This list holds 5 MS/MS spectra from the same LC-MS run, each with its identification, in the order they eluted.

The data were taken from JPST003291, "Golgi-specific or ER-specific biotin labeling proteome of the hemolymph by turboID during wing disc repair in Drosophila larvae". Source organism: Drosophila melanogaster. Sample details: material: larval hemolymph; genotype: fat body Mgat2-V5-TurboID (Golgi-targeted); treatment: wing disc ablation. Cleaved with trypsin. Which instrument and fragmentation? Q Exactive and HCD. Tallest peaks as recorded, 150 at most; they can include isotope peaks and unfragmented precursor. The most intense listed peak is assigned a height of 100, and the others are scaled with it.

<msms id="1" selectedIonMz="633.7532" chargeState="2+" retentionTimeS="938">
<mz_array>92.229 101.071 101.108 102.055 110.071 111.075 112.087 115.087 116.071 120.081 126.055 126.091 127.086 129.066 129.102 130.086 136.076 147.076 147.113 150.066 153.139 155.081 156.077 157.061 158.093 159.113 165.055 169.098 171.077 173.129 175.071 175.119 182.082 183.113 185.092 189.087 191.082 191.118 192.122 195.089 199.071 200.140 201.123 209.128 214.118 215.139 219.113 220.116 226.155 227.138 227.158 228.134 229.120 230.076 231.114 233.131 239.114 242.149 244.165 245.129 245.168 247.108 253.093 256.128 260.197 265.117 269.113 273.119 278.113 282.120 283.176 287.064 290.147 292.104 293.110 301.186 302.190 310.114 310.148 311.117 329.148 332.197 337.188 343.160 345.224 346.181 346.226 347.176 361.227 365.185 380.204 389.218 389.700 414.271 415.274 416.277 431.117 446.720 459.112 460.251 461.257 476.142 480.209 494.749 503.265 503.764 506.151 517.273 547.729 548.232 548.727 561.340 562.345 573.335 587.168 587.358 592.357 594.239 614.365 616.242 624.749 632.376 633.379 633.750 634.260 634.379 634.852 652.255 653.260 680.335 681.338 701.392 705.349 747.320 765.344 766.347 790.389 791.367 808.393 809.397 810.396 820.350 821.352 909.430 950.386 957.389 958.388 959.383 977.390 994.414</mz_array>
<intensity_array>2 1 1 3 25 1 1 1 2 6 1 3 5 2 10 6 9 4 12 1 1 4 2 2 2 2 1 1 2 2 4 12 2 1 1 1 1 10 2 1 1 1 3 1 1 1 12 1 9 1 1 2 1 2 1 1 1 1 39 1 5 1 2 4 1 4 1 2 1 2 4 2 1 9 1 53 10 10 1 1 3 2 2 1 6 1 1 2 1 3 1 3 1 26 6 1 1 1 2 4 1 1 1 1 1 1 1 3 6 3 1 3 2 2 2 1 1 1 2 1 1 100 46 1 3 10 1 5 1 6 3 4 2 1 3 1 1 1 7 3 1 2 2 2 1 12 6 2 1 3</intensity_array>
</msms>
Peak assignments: 175.119 = y1 +R, 290.147 = y2 +D, 517.273 = y4 +NI, 680.335 = y5 +Y, 808.393 = y6 +Q, 957.389 = y7 +C[+45.9877], 547.729 = y8 2+ +H, 310.114 = b3 +GDH, 459.112 = b4 +C[+45.9877], 587.168 = b5 +Q, 158.093 = y1-NH3, 273.119 = y2-NH3, 790.389 = y6-H2O, 791.367 = y6-NH3, 292.104 = b3-H2O, 282.120 = a3, 431.117 = a4, 624.749 = prec-H2O 2+, 633.750 = prec 2+, 343.160 = int(NID), 101.071 = imm. Q, 110.071 = imm. H, 112.087 = imm. R-NH3, 136.076 = imm. Y, 111.075 = imm. H isotope, 293.110 = b3-H2O isotope, 311.117 = b3 isotope, 548.232 = y8 2+ isotope, 681.338 = y5 isotope, 809.397 = y6 isotope, 810.396 = y6 2nd isotope, 958.388 = y7 isotope, 959.383 = y7 2nd isotope
Candidate sequences:
1) GDHC[+45.9877]QYNIDR: 0.90

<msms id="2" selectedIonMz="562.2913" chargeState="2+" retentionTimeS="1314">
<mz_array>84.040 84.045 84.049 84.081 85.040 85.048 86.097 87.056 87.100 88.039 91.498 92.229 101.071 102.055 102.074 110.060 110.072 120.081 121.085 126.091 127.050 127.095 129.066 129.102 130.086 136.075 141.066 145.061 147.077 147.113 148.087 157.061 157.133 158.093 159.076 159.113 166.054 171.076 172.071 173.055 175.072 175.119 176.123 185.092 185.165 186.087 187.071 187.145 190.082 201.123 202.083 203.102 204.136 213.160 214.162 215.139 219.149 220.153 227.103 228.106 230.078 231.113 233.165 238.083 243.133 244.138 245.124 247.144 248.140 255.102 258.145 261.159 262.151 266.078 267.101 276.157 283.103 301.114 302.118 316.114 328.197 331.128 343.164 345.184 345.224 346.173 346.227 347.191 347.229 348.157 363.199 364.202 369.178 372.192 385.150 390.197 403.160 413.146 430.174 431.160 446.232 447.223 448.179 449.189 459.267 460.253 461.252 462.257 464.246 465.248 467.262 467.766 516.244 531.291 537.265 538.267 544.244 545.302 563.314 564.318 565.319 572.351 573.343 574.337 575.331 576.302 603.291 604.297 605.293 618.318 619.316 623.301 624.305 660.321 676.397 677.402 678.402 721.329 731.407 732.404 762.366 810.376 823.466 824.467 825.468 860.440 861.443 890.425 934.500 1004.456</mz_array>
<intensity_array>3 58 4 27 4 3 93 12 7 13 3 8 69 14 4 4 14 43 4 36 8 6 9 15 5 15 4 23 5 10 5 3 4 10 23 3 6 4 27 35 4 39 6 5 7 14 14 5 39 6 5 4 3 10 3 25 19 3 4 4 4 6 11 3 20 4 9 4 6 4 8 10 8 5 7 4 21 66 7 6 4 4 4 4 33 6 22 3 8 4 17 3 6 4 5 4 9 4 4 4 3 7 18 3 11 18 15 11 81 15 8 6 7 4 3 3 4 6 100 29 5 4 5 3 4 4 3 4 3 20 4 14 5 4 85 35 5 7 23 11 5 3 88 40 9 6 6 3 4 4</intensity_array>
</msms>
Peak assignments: 175.119 = y1 +R, 262.151 = y2 +S, 363.199 = y3 +T, 464.246 = y4 +T, 676.397 = y6 +LV, 823.466 = y7 +F, 173.055 = b2 +DG, 301.114 = b3 +Q, 448.179 = b4 +F, 158.093 = y1-NH3, 244.138 = y2-H2O, 245.124 = y2-NH3, 345.184 = y3-H2O, 346.173 = y3-NH3, 446.232 = y4-H2O, 447.223 = y4-NH3, 545.302 = y5-H2O, 934.500 = y8-NH3, 467.262 = y8-H2O 2+, 283.103 = b3-H2O, 430.174 = b4-H2O, 431.160 = b4-NH3, 544.244 = b5-NH3, 88.039 = a1, 145.061 = a2, 185.092 = int(TT-H2O), 185.165 = int(LV-CO), 186.087 = int(GQ), 201.123 = int(VT), 203.102 = int(TT), 213.160 = int(LV), 233.165 = int(FL-CO), 261.159 = int(FL), 84.045 = imm. Q-NH3, 86.097 = imm. L/I, 101.071 = imm. Q, 120.081 = imm. F, 87.100 = imm. L/I isotope, 102.074 = imm. Q isotope, 121.085 = imm. F isotope, 176.123 = y1 isotope, 214.162 = int(LV) isotope, 302.118 = b3 isotope, 364.202 = y3 isotope, 465.248 = y4 isotope, 467.766 = y8-H2O 2+ isotope, 677.402 = y6 isotope, 678.402 = y6 2nd isotope, 824.467 = y7 isotope, 825.468 = y7 2nd isotope
Candidate sequences:
1) DGQFLVTTSR: 0.99

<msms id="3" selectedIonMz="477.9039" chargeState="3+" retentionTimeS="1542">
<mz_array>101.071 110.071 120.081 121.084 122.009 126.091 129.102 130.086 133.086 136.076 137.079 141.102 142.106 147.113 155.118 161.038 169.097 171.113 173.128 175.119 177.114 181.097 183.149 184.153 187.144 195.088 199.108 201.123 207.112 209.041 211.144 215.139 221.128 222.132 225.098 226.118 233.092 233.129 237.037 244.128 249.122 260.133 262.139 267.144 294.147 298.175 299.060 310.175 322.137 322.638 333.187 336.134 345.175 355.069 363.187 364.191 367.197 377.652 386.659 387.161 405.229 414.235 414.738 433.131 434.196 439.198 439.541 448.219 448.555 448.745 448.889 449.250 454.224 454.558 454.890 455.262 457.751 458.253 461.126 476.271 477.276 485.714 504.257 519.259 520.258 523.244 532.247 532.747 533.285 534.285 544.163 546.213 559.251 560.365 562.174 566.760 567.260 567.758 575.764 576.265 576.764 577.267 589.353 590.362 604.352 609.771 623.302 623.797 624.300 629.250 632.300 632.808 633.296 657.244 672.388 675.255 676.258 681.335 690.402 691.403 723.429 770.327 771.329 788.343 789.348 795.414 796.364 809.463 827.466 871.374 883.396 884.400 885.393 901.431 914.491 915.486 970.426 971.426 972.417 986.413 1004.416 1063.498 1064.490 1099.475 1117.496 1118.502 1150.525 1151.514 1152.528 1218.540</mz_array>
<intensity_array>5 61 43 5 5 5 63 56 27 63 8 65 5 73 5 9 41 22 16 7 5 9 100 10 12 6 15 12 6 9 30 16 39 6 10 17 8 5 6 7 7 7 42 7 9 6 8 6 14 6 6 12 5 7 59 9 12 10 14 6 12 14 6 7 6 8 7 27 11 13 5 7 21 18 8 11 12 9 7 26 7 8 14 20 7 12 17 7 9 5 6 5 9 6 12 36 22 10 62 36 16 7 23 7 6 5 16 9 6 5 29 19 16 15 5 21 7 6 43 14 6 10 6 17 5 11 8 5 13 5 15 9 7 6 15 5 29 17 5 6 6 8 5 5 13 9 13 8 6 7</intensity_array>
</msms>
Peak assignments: 147.113 = y1 +K, 262.139 = y2 +D, 363.187 = y3 +T, 476.271 = y4 +I, 589.353 = y5 +L, 690.402 = y6 +T, 827.466 = y7 +H, 414.235 = y7 2+, 914.491 = y8 +S, 457.751 = y8 2+, 1063.498 = y9 +C[+45.9877], 532.247 = y9 2+, 1150.525 = y10 +S, 575.764 = y10 2+, 632.300 = y11 2+ +L, 454.224 = y12 3+ +P, 169.097 = b2 +AP, 129.102 = y1-H2O, 130.086 = y1-NH3, 244.128 = y2-H2O, 345.175 = y3-H2O, 672.388 = y6-H2O, 405.229 = y7-H2O 2+, 448.745 = y8-H2O 2+, 523.244 = y9-H2O 2+, 566.760 = y10-H2O 2+, 623.302 = y11-H2O 2+, 141.102 = a2, 173.128 = int(LS-CO), 187.144 = int(TL-CO), 201.123 = int(LS), 209.041 = int(SC[+45.9877]-CO), 215.139 = int(TL), 225.098 = int(SH), 237.037 = int(SC[+45.9877]), 298.175 = int(PLS), 461.126 = int(SC[+45.9877]SH), 110.071 = imm. H, 142.106 = a2 isotope, 364.191 = y3 isotope, 414.738 = y7 2+ isotope, 449.250 = y8-H2O 2+ isotope, 454.558 = y12 3+ isotope, 454.890 = y12 3+ 2nd isotope, 458.253 = y8 2+ isotope, 477.276 = y4 isotope, 532.747 = y9 2+ isotope, 567.260 = y10-H2O 2+ isotope, 567.758 = y10-H2O 2+ 2nd isotope, 576.265 = y10 2+ isotope, 576.764 = y10 2+ 2nd isotope, 577.267 = y10 2+ 3rd isotope, 590.362 = y5 isotope, 691.403 = y6 isotope
Candidate sequences:
1) APLSC[+45.9877]SHTLITDK: 0.90
Likely interfering peptide: IPTFSSYEHGYK/3 at m/z 476.90, with 211.144 = b2, 310.175 = y2, 367.197 = y3, 504.257 = y4, 633.296 = y5, 796.364 = y6, 883.396 = y7, 970.426 = y8, 1117.496 = y9, 1218.540 = y10

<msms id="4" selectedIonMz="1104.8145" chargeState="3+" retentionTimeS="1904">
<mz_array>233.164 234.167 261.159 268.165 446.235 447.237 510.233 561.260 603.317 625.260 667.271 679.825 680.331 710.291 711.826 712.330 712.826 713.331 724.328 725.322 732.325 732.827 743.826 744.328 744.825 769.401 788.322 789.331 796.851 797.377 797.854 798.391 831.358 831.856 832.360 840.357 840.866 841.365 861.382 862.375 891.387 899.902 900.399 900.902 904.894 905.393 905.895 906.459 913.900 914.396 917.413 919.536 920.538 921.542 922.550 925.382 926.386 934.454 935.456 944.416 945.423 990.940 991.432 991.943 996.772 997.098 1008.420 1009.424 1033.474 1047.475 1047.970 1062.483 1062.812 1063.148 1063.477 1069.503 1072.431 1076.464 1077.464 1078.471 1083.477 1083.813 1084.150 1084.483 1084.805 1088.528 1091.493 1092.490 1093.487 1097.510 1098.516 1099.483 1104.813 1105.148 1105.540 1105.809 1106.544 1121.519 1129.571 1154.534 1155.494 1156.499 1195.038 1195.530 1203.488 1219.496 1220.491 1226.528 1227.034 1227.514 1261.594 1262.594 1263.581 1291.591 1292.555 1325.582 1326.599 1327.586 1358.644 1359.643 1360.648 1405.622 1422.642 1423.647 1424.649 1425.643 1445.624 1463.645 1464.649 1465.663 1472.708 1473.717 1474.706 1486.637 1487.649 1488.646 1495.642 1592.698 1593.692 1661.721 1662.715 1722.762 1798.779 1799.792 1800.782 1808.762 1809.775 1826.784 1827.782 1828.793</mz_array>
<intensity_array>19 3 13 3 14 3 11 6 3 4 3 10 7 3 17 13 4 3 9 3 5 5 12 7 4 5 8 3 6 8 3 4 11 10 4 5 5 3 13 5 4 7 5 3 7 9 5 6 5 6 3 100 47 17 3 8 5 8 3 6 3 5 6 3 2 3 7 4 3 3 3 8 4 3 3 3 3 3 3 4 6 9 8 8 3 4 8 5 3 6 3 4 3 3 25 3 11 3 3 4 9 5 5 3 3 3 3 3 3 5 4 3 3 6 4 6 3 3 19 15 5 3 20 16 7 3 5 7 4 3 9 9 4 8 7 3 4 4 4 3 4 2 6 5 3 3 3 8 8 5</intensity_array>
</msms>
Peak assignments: 510.233 = y4, 625.260 = y5 +D, 788.322 = y6 +Y, 925.382 = y7 +H, 1072.431 = y8 +M(ox), 1219.496 = y9 +F, 1486.637 = y12 +PGL, 743.826 = y12 2+, 261.159 = b2 +FI, 603.317 = b5 +VNE, 934.454 = b8 +GHH, 1097.510 = b9 +Y, 1154.534 = b10 +G, 1291.591 = b11 +H, 1463.645 = b13 +GD, 732.325 = b13 2+, 1592.698 = b14 +E, 796.851 = b14 2+, 840.357 = b15 2+ +S, 1826.784 = b16 +F, 913.900 = b16 2+, 990.940 = b18 2+ +PG, 1047.475 = b19 2+ +L, 446.235 = y4-CH4SO, 561.260 = y5-CH4SO, 724.328 = y6-CH4SO, 861.382 = y7-CH4SO, 1008.420 = y8-CH4SO, 1155.494 = y9-CH4SO, 1422.642 = y12-CH4SO, 711.826 = y12-CH4SO 2+, 917.413 = b8-NH3, 1445.624 = b13-H2O, 1661.721 = b15-H2O, 831.358 = b15-H2O 2+, 1808.762 = b16-H2O, 904.894 = b16-H2O 2+, 905.393 = b16-NH3 2+, 233.164 = a2, 906.459 = a8, 1798.779 = a16, 1083.477 = prec-CH4SO 3+, 1104.813 = prec 3+, 268.165 = int(PGL), 234.167 = a2 isotope, 447.237 = y4-CH4SO isotope, 712.330 = y12-CH4SO 2+ isotope, 712.826 = y12-CH4SO 2+ 2nd isotope, 713.331 = y12-CH4SO 2+ 3rd isotope, 732.827 = b13 2+ isotope, 744.328 = y12 2+ isotope, 744.825 = y12 2+ 2nd isotope, 789.331 = y6 isotope, 831.856 = b15-H2O 2+ isotope, 832.360 = b15-H2O 2+ 2nd isotope, 840.866 = b15 2+ isotope, 841.365 = b15 2+ 2nd isotope, 905.895 = b16-NH3 2+ isotope, 914.396 = b16 2+ isotope, 926.386 = y7 isotope, 935.456 = b8 isotope, 1009.424 = y8-CH4SO isotope, 1047.970 = b19 2+ isotope, 1083.813 = prec-CH4SO 3+ isotope, 1084.150 = prec-CH4SO 3+ 2nd isotope, 1084.483 = prec-CH4SO 3+ 3rd isotope, 1098.516 = b9 isotope, 1105.148 = prec 3+ isotope, 1156.499 = y9-CH4SO isotope, 1220.491 = y9 isotope, 1423.647 = y12-CH4SO isotope, 1424.649 = y12-CH4SO 2nd isotope, 1425.643 = y12-CH4SO 3rd isotope, 1464.649 = b13 isotope, 1465.663 = b13 2nd isotope, 1487.649 = y12 isotope, 1488.646 = y12 2nd isotope, 1593.692 = b14 isotope, 1662.715 = b15-H2O isotope, 1799.792 = a16 isotope, 1800.782 = a16 2nd isotope, 1809.775 = b16-H2O isotope, 1827.782 = b16 isotope, 1828.793 = b16 2nd isotope
Candidate sequences:
1) FIVNEGHHYGHGDESFPGLFM(ox)HYDTSM(ox)R: 0.99

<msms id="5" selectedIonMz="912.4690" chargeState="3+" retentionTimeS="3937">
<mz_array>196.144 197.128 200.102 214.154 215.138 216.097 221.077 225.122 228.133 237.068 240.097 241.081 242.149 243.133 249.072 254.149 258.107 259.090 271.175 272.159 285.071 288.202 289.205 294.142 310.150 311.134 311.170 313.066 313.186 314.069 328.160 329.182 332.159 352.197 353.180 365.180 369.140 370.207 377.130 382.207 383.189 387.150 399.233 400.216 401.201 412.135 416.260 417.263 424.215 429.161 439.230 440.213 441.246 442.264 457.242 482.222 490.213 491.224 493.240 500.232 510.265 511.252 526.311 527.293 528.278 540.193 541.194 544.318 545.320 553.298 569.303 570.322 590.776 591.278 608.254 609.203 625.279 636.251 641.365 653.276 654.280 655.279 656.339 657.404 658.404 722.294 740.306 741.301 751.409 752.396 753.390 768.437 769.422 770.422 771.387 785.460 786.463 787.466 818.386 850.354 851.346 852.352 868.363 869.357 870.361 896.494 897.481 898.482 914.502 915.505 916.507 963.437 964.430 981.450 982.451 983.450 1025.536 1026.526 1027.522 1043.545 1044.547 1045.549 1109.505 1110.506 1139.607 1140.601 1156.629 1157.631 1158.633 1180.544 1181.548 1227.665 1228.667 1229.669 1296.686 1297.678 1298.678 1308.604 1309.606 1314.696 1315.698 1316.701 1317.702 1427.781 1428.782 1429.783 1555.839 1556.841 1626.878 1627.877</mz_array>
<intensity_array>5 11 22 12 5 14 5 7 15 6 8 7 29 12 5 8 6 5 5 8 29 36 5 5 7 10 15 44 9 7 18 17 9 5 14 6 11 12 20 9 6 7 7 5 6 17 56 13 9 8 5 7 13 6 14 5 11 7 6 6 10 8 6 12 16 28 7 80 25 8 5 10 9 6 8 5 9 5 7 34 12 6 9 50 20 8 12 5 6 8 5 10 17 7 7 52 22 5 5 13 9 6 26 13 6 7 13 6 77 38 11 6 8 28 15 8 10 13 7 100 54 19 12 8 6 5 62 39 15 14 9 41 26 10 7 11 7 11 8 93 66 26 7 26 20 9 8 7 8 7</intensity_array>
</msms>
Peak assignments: 288.202 = y2 +IR, 416.260 = y3 +Q, 544.318 = y4 +Q, 657.404 = y5 +L, 785.460 = y6 +Q, 914.502 = y7 +E, 1043.545 = y8 +E, 1156.629 = y9 +L, 1227.665 = y10 +A, 1314.696 = y11 +S, 1427.781 = y12 +I, 1555.839 = y13 +Q, 1626.878 = y14 +A, 313.066 = b2 +YC[+45.9877], 412.135 = b3 +V, 540.193 = b4 +Q, 653.276 = b5 +L, 740.306 = b6 +S, 868.363 = b7 +Q, 981.450 = b8 +I, 1109.505 = b9 +Q, 1180.544 = b10 +A, 1308.604 = b11 +Q, 271.175 = y2-NH3, 399.233 = y3-NH3, 526.311 = y4-H2O, 527.293 = y4-NH3, 768.437 = y6-NH3, 896.494 = y7-H2O, 897.481 = y7-NH3, 1025.536 = y8-H2O, 1026.526 = y8-NH3, 1139.607 = y9-NH3, 1296.686 = y11-H2O, 1297.678 = y11-NH3, 769.422 = y13-H2O 2+, 636.251 = b5-NH3, 722.294 = b6-H2O, 850.354 = b7-H2O, 851.346 = b7-NH3, 963.437 = b8-H2O, 964.430 = b8-NH3, 285.071 = a2, 625.279 = a5, 200.102 = int(QA), 214.154 = int(QL-CO), 215.138 = int(LE-CO), 216.097 = int(SQ), 221.077 = int(C[+45.9877]V-CO), 225.122 = int(LE-H2O), 228.133 = int(VQ), 240.097 = int(EQ-H2O), 241.081 = int(EE-H2O), 242.149 = int(QL), 243.133 = int(LE), 249.072 = int(C[+45.9877]V), 254.149 = int(ISA-H2O), 258.107 = int(EQ), 259.090 = int(EE), 272.159 = int(ISA), 311.170 = int(QLS-H2O), 313.186 = int(IQA), 328.160 = int(QAQ), 329.182 = int(QLS), 369.140 = int(EEQ-H2O), 370.207 = int(QIQ), 377.130 = int(C[+45.9877]VQ), 387.150 = int(EEQ), 400.216 = int(AQIS), 401.201 = int(SALE), 441.246 = int(QIQA), 442.264 = int(LSQI), 457.242 = int(QLSQ), 490.213 = int(C[+45.9877]VQL), 500.232 = int(LEEQ), 289.205 = y2 isotope, 314.069 = b2 isotope, 417.263 = y3 isotope, 541.194 = b4 isotope, 545.320 = y4 isotope, 654.280 = b5 isotope, 655.279 = b5 2nd isotope, 658.404 = y5 isotope, 786.463 = y6 isotope, 787.466 = y6 2nd isotope, 852.352 = b7-NH3 isotope, 898.482 = y7-NH3 isotope, 915.505 = y7 isotope, 916.507 = y7 2nd isotope, 982.451 = b8 isotope, 983.450 = b8 2nd isotope, 1027.522 = y8-NH3 isotope, 1044.547 = y8 isotope, 1045.549 = y8 2nd isotope, 1110.506 = b9 isotope, 1140.601 = y9-NH3 isotope, 1157.631 = y9 isotope, 1158.633 = y9 2nd isotope, 1181.548 = b10 isotope, 1228.667 = y10 isotope, 1229.669 = y10 2nd isotope, 1298.678 = y11-NH3 isotope, 1309.606 = b11 isotope, 1315.698 = y11 isotope, 1316.701 = y11 2nd isotope, 1317.702 = y11 3rd isotope, 1428.782 = y12 isotope, 1429.783 = y12 2nd isotope, 1556.841 = y13 isotope, 1627.877 = y14 isotope
Candidate sequences:
1) YC[+45.9877]VQLSQIQAQISALEEQLQQIR: 0.90